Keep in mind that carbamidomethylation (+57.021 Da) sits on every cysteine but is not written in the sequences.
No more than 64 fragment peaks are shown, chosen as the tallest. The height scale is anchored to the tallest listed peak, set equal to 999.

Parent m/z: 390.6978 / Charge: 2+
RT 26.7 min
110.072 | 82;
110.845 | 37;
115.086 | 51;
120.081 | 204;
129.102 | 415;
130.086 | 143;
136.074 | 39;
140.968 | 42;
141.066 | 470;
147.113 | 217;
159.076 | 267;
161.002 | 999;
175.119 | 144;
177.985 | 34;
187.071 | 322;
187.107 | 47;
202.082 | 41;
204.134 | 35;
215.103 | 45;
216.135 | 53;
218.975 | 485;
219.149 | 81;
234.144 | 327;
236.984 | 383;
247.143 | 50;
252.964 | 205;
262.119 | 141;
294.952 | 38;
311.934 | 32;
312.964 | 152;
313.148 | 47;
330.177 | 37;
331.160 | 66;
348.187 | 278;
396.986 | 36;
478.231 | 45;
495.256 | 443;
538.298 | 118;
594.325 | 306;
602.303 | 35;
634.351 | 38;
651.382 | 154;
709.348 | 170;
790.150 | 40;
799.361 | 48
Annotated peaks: 120.081 immonium F, 129.102 y1-H2O, 130.086 y1-NH3, 147.113 y1, 159.076 a2, 187.071 b2, 216.135 y2-H2O, 234.144 y2, 330.177 y3-H2O, 331.160 y3-NH3, 348.187 y3, 478.231 y4-NH3, 495.256 y4, 594.325 y5, 709.348 y6
Top candidate: ADVFNSK
Match confidence: 99%
Next best: -
Modified residues: none | Calculated monoisotopic mass: 779.3814 Da | Precursor mass error: -0.4 ppm | Intensity explained: 44% | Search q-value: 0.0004 | Order not fixed by the main ion series: none

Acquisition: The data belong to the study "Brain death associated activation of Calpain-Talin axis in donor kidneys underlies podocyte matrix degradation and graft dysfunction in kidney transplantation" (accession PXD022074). organism=Homo sapiens. Experimental condition: run type: fraction series; material: kidney cortex biopsy, pooled; fraction: gel slice 09. Digestion was done with trypsin. Analysis was carried out on Q Exactive HF.